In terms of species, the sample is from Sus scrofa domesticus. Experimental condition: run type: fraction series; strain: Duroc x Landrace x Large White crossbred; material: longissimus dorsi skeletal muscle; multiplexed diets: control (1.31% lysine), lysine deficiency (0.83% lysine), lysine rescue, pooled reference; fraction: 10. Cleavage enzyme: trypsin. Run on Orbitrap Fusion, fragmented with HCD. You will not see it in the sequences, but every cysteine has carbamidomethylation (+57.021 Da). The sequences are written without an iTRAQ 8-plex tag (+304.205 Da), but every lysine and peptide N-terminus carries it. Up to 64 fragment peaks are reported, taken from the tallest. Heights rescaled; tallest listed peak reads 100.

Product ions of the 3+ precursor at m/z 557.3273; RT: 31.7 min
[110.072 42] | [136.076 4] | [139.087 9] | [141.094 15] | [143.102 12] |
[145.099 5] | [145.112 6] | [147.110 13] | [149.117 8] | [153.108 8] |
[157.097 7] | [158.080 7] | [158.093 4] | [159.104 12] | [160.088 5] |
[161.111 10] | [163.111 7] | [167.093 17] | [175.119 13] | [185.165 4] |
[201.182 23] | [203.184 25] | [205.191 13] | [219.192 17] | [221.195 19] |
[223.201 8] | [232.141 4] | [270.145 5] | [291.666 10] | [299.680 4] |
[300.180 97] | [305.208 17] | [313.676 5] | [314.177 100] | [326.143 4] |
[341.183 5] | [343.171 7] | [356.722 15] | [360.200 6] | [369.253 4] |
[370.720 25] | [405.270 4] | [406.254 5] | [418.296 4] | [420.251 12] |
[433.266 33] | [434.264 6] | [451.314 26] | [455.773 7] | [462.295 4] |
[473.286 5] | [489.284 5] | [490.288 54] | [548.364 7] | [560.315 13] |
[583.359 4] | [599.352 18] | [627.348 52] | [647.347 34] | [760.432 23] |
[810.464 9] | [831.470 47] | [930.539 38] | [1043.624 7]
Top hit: QGHIVAISSIQGR (prob. 99%)
Modified residues: only the fixed ones; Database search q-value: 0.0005; Neutral mass: 1668.960 Da; Residues the ladder does not order: none
Fragment annotation:
immonium H	110.072
y1-NH3	158.093
y1	175.119
y2	232.141
b3++	314.177
y3-NH3	343.171
y3	360.200
b4++	370.720
a1	405.270
b5++	420.251
b1	433.266
b6++	455.773
a2	462.295
y4	473.286
b2	490.288
y5	560.315
b9++	599.352
b3	627.348
y6	647.347
y7	760.432
y8	831.470
y9	930.539
y10	1043.624